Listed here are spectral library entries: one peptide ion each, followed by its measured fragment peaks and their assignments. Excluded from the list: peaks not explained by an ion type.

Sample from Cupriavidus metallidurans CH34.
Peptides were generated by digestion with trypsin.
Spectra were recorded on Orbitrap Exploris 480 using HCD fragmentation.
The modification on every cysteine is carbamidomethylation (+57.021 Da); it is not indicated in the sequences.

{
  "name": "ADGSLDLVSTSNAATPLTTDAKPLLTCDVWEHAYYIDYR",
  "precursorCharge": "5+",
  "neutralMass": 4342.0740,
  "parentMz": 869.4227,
  "peak_mz": [312.192,313.114,318.129,331.125,338.182,373.173,389.166,390.163,453.209,528.265,541.224,550.762,559.235,566.294,599.304,654.310,672.320,708.323,729.357,753.377,771.390,840.417,892.420,910.768,945.910,963.458,980.818,1002.453,1100.516,1107.528,1171.570,1207.087,1229.561,1365.660,1415.641,1470.718,1514.713,1890.809],
  "I": [1007,830,414,548,10000,563,464,351,553,806,604,676,818,390,438,692,1003,361,850,723,1311,354,1467,432,436,1672,1586,388,1665,2524,415,522,1077,449,1168,593,351,346],
  "assignment": ["internal TPL","b4-H2O","internal TTD","b4","y2","internal DGSL","internal TTDA","internal STSN","y3","internal PLTTD","b6-H2O","y8^2+","b6","y4","internal PLTTDA","b7-H2O","b7","y10^2+","y5","b8-H2O","b8","b9-H2O","y6","y22^3+","y14^2+","y7","y24^3+","y15^2+","y8","y17^2+","y18^2+","y19^2+","y9","y22^2+","y10","y24^2+","y11","y14"]
}
Match probability: 99%

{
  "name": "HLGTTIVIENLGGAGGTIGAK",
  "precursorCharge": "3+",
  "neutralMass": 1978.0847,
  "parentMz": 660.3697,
  "peak_mz": [185.164,200.139,213.161,215.139,216.099,218.149,223.155,226.083,228.134,243.134,244.092,251.149,275.171,342.201,357.176,361.714,388.254,418.257,456.244,482.776,489.304,492.254,510.265,546.323,595.354,596.346,603.345,605.342,623.351,674.380,694.426,704.407,722.419,731.404,770.415,788.426,807.503,817.502,835.503,901.513,964.545,998.527,1015.547,1060.573,1078.590,1127.570,1144.597,1240.652,1241.650],
  "I": [460,912,500,512,301,518,769,1185,630,1448,903,1704,2303,240,898,1294,1471,795,335,371,575,737,1186,651,694,656,2932,1727,5303,1320,852,724,8638,3083,577,10000,330,374,2766,1014,2218,385,1075,355,2188,702,453,266,269],
  "assignment": ["internal IV-CO","y2-H2O","internal IV","internal TI","internal GGT","y2","a2","internal EN-H2O","internal NL","internal IE","internal EN","b2","y3","internal VIE","internal IEN","b7^2+","y4","b8^2+","internal VIEN","b9^2+","y5","b5-H2O","b5","y6","a6","b11^2+","y7","b6-H2O","b6","y8","a7","b7-H2O","b7","y9","y10-H2O","y10","a8","b8-H2O","b8","y11","b9","y12-NH3","y12","b10-H2O","b10","y13-NH3","y13","y14-NH3","y14-NH3 iso1"]
}
Match probability: 99%